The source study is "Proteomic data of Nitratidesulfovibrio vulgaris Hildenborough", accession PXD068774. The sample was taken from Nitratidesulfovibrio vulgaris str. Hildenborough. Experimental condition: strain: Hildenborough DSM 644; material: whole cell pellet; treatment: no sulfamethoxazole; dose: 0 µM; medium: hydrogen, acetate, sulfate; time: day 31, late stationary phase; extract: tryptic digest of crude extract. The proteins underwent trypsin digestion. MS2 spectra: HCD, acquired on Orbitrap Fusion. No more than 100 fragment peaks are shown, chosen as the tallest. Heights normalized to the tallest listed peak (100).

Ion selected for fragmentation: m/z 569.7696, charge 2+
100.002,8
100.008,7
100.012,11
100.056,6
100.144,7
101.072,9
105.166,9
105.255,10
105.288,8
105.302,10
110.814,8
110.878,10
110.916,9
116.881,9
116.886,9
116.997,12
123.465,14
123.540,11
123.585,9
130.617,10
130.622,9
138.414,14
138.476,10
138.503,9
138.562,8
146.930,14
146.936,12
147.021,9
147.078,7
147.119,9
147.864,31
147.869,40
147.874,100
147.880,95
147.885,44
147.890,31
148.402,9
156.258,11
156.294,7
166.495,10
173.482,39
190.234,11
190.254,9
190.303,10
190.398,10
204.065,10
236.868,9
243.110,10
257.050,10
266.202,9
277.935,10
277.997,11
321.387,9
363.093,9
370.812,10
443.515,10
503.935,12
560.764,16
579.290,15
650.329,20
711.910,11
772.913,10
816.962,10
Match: QNVM[+15.9949]AFDAAR (confidence 0.90)
Mods: oxidation on M4 | Elemental formula: C47H75N15O16S | Calculated monoisotopic mass: 1137.5237 Da | Precursor error: +0.8 ppm | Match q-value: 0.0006 | Protein match: Iron-sulfur cluster-binding protein (DVU_3033, Q726S3) | Residues: 534-543 | Protein's organism: Nitratidesulfovibrio vulgaris | Order not fixed by the main ion series: Q1-N2, V3-M4, F6-R10
Fragment matches: 101.07 is a1 | 243.11 is b2 | 560.76 is p-H2O 2+ | 579.29 is y5 | 650.33 is y6